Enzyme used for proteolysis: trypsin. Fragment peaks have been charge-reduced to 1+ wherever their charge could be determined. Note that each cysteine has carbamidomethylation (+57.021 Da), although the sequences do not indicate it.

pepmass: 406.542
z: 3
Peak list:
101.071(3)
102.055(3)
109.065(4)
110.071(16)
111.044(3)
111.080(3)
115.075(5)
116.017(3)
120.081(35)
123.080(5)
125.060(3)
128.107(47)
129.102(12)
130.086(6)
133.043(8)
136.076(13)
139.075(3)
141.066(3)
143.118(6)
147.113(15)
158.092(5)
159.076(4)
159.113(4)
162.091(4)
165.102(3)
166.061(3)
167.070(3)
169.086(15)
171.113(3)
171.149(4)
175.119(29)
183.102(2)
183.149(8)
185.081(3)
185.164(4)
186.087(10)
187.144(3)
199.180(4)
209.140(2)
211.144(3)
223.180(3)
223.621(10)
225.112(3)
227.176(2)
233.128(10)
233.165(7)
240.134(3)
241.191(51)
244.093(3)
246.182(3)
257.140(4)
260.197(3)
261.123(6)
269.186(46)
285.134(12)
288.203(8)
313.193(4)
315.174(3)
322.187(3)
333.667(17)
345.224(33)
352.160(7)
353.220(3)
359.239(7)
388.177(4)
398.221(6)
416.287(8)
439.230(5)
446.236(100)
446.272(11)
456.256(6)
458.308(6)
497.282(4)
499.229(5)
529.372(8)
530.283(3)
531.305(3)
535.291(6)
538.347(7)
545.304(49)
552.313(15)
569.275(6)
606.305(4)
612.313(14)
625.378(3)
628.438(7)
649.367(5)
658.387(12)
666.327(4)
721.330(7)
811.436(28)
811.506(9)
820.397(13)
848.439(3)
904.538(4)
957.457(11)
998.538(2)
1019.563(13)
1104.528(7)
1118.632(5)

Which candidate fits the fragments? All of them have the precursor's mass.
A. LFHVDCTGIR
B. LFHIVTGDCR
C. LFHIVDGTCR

Option A, LFHVDCTGIR.

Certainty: confident, 99%
Fragment assignments: {"immonium F": 120.081, "y3": 345.224, "y1": 175.119, "immonium H": 110.071, "b5": 612.313, "y7": 820.397, "y4": 446.272, "y8": 957.457, "y2": 288.203, "immonium C(cam)": 133.043, "y6-H2O++": 352.160, "y6": 721.330, "y9": 1104.528, "a2": 233.165, "b3": 398.221, "y1-NH3": 158.092, "int FHVD": 499.229, "b4": 497.282, "y5": 606.305}